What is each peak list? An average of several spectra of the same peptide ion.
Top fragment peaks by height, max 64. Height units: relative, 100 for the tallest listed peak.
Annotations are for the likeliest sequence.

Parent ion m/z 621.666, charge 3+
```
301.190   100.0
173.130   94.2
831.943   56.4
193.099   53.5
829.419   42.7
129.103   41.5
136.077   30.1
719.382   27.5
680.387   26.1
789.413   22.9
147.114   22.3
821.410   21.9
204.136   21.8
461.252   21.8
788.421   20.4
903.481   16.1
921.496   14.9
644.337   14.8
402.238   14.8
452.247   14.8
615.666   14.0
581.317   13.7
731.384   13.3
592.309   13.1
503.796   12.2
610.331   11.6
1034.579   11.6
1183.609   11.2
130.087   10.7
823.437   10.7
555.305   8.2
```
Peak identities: 147.114: y_1 +K, 204.136: y_2 +G, 301.190: y_3 +P, 402.238: y_4 +T, 644.337: y_6 +NQ, 829.419: y_8 +GQ, 1183.609: y_12, 592.309: y_12 2+, 788.421: y_15 2+ +HRV, 831.943: y_16 2+ +S, 581.317: b_5, 680.387: b_6 +V, 921.496: b_9 +PGS, 461.252: b_9 2+, 1034.579: b_10 +I, 610.331: b_12 2+ +GQ, 731.384: b_14 2+ +NQ, 129.103: y_1-H2O, 130.087: y_1-NH3, 823.437: y_16-NH3 2+, 903.481: b_9-H2O, 452.247: b_9-H2O 2+, 173.130: a_2, 615.666: prec-H2O 3+
Matches:
1. SLSHRVPGSIGQNQTPGK - 0.99
Intensity explained: 78%
Backbone bonds with an ion: 11 of 17
Protein match: Large ribosomal subunit protein uL3 (rplC, P60438)
Species: Escherichia coli

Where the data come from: Sample from Escherichia coli. Fragmentation = HCD.